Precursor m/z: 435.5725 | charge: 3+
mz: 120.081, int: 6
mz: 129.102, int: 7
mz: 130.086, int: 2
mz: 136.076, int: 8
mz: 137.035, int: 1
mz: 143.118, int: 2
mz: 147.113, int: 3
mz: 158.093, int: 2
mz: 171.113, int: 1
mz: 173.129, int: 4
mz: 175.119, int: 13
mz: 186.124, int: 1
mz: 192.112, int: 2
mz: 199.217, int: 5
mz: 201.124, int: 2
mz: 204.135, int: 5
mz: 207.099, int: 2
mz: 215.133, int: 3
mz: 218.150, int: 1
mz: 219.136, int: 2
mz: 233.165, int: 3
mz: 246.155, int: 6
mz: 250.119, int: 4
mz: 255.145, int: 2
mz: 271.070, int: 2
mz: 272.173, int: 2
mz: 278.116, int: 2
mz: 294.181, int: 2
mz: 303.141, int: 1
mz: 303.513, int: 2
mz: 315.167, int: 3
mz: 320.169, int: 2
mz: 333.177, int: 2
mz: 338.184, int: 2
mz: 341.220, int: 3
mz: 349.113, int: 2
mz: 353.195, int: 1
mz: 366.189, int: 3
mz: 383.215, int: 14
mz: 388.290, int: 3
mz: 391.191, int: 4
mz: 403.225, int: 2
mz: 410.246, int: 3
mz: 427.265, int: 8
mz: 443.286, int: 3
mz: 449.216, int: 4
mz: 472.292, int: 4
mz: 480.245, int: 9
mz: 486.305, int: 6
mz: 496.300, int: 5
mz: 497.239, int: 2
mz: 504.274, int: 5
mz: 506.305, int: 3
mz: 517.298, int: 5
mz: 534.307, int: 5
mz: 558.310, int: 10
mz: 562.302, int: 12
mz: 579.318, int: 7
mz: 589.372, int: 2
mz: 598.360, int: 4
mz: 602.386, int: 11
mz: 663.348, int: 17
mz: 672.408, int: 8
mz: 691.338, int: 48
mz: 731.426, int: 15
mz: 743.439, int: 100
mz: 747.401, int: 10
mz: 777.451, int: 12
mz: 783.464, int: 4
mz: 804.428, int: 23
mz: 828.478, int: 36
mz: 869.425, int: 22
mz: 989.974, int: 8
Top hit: KLNAMPAVFEGK 90%
Modified residues: none; Backbone bonds with an ion: 7 of 11; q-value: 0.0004; From protein: amidophosphoribosyltransferase (CHLRE_05g234638v5, A0A2K3DSL4); Location: 439-450; Species: Chlamydomonas reinhardtii
Peak labels: 120.081 [immonium F]; 129.102 [y_1-H2O]; 130.086 [y_1-NH3]; 147.113 [y_1]; 186.124 [y_2-H2O]; 204.135 [y_2]; 315.167 [y_3-H2O]; 333.177 [y_3]; 410.246 [b_4-NH3]; 427.265 [b_4]; 480.245 [y_4]; 558.310 [b_5]; 579.318 [y_5]; 747.401 [y_7]

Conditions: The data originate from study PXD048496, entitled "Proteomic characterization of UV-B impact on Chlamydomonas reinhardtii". This sample is of Chlamydomonas reinhardtii origin. Recorded for this sample: material: cells, membrane-enriched pellet; treatment: UV-B; time: 16 h; medium: High Salt Medium. Cleaved with trypsin. Source instrument: Q Exactive HF.